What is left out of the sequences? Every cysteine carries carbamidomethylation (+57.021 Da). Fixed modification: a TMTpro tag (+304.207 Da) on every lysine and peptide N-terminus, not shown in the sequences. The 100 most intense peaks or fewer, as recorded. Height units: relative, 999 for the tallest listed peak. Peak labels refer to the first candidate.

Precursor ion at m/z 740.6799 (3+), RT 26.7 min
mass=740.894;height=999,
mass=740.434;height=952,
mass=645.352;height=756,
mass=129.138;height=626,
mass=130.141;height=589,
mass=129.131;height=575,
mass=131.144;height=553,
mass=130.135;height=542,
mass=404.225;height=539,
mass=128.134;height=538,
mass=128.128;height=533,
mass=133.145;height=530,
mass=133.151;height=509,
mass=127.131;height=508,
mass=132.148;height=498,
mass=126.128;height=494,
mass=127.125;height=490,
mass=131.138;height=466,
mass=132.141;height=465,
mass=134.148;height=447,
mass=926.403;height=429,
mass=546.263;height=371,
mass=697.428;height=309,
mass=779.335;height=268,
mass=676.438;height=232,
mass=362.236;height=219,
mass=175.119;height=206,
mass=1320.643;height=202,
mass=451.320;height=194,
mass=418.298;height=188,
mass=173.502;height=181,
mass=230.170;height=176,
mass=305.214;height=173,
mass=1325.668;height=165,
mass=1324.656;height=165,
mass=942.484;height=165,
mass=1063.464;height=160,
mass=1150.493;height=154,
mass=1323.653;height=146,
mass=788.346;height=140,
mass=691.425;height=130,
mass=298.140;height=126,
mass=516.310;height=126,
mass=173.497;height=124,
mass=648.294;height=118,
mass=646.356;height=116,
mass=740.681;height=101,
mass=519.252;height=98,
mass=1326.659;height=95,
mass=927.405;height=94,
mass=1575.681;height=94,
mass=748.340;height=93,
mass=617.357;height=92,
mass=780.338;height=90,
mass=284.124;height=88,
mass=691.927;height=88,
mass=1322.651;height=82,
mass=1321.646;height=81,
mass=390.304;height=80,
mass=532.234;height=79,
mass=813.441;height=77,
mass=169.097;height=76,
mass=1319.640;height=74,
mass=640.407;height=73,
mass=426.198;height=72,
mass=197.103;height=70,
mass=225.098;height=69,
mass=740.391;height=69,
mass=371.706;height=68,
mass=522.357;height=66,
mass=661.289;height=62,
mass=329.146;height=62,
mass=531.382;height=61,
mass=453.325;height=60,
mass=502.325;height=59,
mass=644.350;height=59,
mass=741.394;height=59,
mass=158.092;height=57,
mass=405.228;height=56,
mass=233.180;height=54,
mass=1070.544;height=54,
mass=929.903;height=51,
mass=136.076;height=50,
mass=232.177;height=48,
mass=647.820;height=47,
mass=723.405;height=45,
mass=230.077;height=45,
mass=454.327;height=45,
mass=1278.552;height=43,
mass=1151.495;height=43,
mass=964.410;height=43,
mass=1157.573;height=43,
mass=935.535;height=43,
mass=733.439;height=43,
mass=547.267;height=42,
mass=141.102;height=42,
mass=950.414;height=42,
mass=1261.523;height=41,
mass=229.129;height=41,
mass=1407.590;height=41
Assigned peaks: 175.119 y1 +R, 404.225 y4 +GTA, 519.252 y5 +D, 648.294 y6 +E, 779.335 y7 +M, 926.403 y8 +F, 1063.464 y9 +H, 532.234 y9++, 1150.493 y10 +S, 1278.552 y11 +Q, 1407.590 y12 +E, 1575.681 y14 +PA, 788.346 y14++, 929.903 y17++ +PGE, 362.236 b1 +G, 516.310 b3 +PG, 645.352 b4 +E, 813.441 b6 +PA, 942.484 b7 +E, 1070.544 b8 +Q, 1157.573 b9 +S, 647.820 b10++ +H, 158.092 y1-NH3, 229.129 y2-NH3, 1261.523 y11-NH3, 617.357 a4, 740.681 prec+++, 141.102 internal PA-CO, 169.097 internal PA, 197.103 internal SH-CO, 225.098 internal SH, 284.124 internal PGE, 298.140 internal EPA, 329.146 internal AEQ, 426.198 internal PAEQ, 305.214 cleaved tag, 126.128 reporter, 127.125 reporter, 127.131 reporter, 128.128 reporter, 128.134 reporter, 129.131 reporter, 129.138 reporter, 130.135 reporter, 130.141 reporter, 131.138 reporter, 131.144 reporter, 132.141 reporter, 132.148 reporter, 133.145 reporter, 133.151 reporter, 134.148 reporter, 405.228 y4 isotope, 646.356 b4 isotope, 780.338 y7 isotope, 927.405 y8 isotope, 1151.495 y10 isotope
ID: GPGEPAEQSHFMEDGTAR
Assignment confidence: 99%
Modifications: only the fixed ones
Formula: C87[13C]7H143N25[15N]2O33S
Calculated mass: 2219.0238 Da
Precursor error: -2.7 ppm
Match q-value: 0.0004
Precursor neutral mass: 2219.018 Da
Residues the ladder does not order: P2-G3, P5-A6, G15-A17

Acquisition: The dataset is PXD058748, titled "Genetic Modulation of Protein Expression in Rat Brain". The analysed material came from Rattus norvegicus. Recorded for this sample: material: whole brain. Proteolysis was carried out with trypsin. Instrument: Orbitrap Fusion; fragmentation: HCD.